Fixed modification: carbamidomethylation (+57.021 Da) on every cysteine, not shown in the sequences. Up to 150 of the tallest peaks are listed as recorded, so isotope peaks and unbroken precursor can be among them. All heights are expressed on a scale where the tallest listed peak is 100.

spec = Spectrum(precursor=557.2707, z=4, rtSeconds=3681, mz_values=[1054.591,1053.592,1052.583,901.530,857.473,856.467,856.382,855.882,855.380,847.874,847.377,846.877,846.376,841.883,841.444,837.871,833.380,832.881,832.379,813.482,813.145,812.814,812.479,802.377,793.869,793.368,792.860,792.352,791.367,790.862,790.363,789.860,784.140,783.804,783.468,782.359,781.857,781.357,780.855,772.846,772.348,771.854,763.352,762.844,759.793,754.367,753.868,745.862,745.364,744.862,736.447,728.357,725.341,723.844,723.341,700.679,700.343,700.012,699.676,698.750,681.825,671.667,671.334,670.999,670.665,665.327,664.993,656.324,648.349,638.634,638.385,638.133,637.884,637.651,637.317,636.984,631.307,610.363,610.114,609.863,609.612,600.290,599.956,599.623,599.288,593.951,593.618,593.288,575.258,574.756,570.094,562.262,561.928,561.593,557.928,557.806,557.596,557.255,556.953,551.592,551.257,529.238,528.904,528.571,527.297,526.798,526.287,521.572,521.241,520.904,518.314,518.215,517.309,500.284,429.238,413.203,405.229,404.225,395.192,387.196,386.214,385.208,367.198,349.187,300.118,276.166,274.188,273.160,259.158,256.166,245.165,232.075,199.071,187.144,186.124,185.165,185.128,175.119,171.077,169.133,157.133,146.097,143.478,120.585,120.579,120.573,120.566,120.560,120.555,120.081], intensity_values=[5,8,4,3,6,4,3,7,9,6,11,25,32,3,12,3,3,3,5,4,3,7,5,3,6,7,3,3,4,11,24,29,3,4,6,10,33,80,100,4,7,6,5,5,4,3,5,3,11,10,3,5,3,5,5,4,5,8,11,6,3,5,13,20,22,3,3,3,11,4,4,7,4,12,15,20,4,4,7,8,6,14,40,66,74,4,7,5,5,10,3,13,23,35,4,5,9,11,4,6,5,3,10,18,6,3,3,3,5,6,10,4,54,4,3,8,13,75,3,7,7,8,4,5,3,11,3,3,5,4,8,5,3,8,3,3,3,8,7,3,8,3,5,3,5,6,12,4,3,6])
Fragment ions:
175.119 y1 +R
276.166 y2 +T
404.225 y3 +Q
517.309 y4 +I
259.158 y4 2+
648.349 y5 +M
792.352 y13 2+
528.571 y13 3+
841.883 y14 2+ +V
561.593 y14 3+
599.288 y15 3+ +L
636.984 y16 3+ +I
670.665 y17 3+ +T
699.676 y18 3+ +S
789.860 b14 2+
855.380 b15 2+ +M
386.214 y3-H2O
387.196 y3-NH3
500.284 y4-NH3
199.071 b2-H2O
300.118 b3-H2O
413.203 b4-H2O
526.287 b5-H2O
780.855 b14-H2O 2+
846.376 b15-H2O 2+
405.229 y3 isotope
518.314 y4 isotope
528.904 y13 3+ isotope
529.238 y13 3+ 2nd isotope
561.928 y14 3+ isotope
562.262 y14 3+ 2nd isotope
599.623 y15 3+ isotope
599.956 y15 3+ 2nd isotope
600.290 y15 3+ 3rd isotope
637.317 y16 3+ isotope
637.651 y16 3+ 2nd isotope
670.999 y17 3+ isotope
671.334 y17 3+ 2nd isotope
671.667 y17 3+ 3rd isotope
700.012 y18 3+ isotope
700.343 y18 3+ 2nd isotope
700.679 y18 3+ 3rd isotope
781.357 b14-H2O 2+ isotope
781.857 b14-H2O 2+ 2nd isotope
782.359 b14-H2O 2+ 3rd isotope
790.363 b14 2+ isotope
790.862 b14 2+ 2nd isotope
791.367 b14 2+ 3rd isotope
792.860 y13 2+ isotope
846.877 b15-H2O 2+ isotope
847.377 b15-H2O 2+ 2nd isotope
847.874 b15-H2O 2+ 3rd isotope
855.882 b15 2+ isotope
856.382 b15 2+ 2nd isotope
Candidate peptides: {"ESTILVLSHLMSNDMIQTR and a calcium ion in place of two protons (+37.947 Da), position not fixed by the fragments": "90%"}
Source protein: Condensin complex subunit 1 (dpy-28, Q9U2M1) | Observed mass: 2225.054 Da

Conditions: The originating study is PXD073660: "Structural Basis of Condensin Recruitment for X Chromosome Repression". Taxon: Caenorhabditis elegans. The study asks how the C. elegans dosage compensation condensin IDC is recruited to the X chromosomes and identifies SDC-3 as an adaptor binding the DPY-27 elbow. Purified recombinant condensin IDC subcomplexes and SDC-3 fragments were cross-linked with BS3 and analysed by cross-linking mass spectrometry to support cryo-EM structural modelling. The sample: treatment: BS3 cross-linking; dose: 0.5 mM BS3; extract: in-gel trypsin digest of cross-linked bands. The proteins underwent trypsin digestion. Note that the instrument was Orbitrap Ascend.